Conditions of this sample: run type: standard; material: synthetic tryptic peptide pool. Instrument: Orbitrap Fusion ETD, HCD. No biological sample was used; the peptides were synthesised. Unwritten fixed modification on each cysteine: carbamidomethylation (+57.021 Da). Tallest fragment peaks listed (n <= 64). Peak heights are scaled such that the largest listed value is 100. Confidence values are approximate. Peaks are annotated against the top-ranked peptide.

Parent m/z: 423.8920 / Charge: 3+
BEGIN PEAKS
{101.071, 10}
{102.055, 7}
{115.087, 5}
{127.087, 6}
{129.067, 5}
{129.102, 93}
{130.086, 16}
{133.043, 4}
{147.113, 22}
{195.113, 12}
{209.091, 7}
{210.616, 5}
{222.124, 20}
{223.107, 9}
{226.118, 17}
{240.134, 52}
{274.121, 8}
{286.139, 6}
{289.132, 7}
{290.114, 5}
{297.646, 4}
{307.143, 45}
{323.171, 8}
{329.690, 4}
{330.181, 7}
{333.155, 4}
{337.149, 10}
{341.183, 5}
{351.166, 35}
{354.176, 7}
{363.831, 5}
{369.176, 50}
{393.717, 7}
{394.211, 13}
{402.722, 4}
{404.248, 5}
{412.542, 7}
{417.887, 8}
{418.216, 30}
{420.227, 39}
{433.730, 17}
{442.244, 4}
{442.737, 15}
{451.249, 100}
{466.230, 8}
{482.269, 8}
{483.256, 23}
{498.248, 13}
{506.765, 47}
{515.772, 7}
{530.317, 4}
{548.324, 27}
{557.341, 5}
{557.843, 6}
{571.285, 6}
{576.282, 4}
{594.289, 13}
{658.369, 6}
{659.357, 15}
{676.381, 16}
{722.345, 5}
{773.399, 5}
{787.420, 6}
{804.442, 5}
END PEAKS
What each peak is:
147.11: y1 +K
307.14: y2 +C
420.23: y3 +I
210.62: y3^2
548.32: y4 +K
676.38: y5 +Q
804.44: y6 +Q
402.72: y6^2
451.25: y7^2 +P
515.77: y8^2 +E
240.13: b2 +(pyro)-QK
369.18: b3 +E
466.23: b4 +P
594.29: b5 +Q
297.65: b5^2
722.35: b6 +Q
482.27: b8^2 +KI
129.10: y1-18
130.09: y1-17
290.11: y2-17
530.32: y4-18
659.36: y5-17
330.18: y5-17^2
787.42: y6-17
394.21: y6-17^2
442.74: y7-17^2
506.77: y8-18^2
222.12: b2-18
223.11: b2-17
351.17: b3-18
576.28: b5-18
289.13: b5-17^2
341.18: a3
417.89: parent-18^3
418.22: parent-17^3
226.12: PQ internal
274.12: IC internal
354.18: PQQ internal
483.26: KEPQ internal
101.07: immonium Q
102.06: immonium E
133.04: immonium C(cam)
Rank 1: (pyro)-QKEPQQKICK
Chance of being right: 99%
Modified residues: cyclisation to pyroglutamate on the N-terminus | Monoisotopic mass: 1268.6547 Da | Mass error: -0.4 ppm | Intensity explained: 84% | Cleavages seen: 8 of 9 | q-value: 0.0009 | Order taken from the database: Q1-K2